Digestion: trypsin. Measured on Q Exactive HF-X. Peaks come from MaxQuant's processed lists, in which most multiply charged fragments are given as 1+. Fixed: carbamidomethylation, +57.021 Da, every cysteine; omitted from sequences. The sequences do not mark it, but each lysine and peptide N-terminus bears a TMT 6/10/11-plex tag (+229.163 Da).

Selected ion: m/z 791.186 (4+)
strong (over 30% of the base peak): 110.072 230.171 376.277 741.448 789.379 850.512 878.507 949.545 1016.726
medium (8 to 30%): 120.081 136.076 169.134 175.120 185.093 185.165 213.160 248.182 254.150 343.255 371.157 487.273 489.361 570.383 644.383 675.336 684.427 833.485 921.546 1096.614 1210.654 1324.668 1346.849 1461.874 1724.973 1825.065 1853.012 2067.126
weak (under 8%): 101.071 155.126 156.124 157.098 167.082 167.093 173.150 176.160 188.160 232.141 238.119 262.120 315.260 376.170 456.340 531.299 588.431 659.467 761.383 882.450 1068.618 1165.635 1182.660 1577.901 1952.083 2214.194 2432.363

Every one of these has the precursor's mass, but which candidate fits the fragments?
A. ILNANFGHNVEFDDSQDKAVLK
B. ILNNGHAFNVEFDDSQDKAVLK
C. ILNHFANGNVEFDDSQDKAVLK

Answer: B
How many b and y ions does each candidate match? 14 for A, 18 for B and 14 for C.

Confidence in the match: 0.99
Peak assignments:
| m/z | ion |
|---|---|
| 376.277 | y1 |
| 489.361 | y2 |
| 588.431 | y3 |
| 659.467 | y4 |
| 1016.726 | y5 |
| 1346.849 | y8 |
| 1461.874 | y9 |
| 1853.012 | y12 |
| 1952.083 | y13 |
| 343.255 | b1 |
| 456.340 | b2 |
| 570.383 | b3 |
| 684.427 | b4 |
| 741.448 | b5 |
| 878.507 | b6 |
| 949.545 | b7 |
| 1096.614 | b8 |
| 1210.654 | b9 |
| 315.260 | a1 |
| 850.512 | a6 |
| 921.546 | a7 |
| 1068.618 | a8 |
| 1182.660 | a9 |
| 185.165 | int VL-CO |
| 213.160 | int VL |
| 262.120 | int FN |
| 101.071 | imm. Q |
| 110.072 | imm. H |
| 120.081 | imm. F |
| 230.171 | intact tag |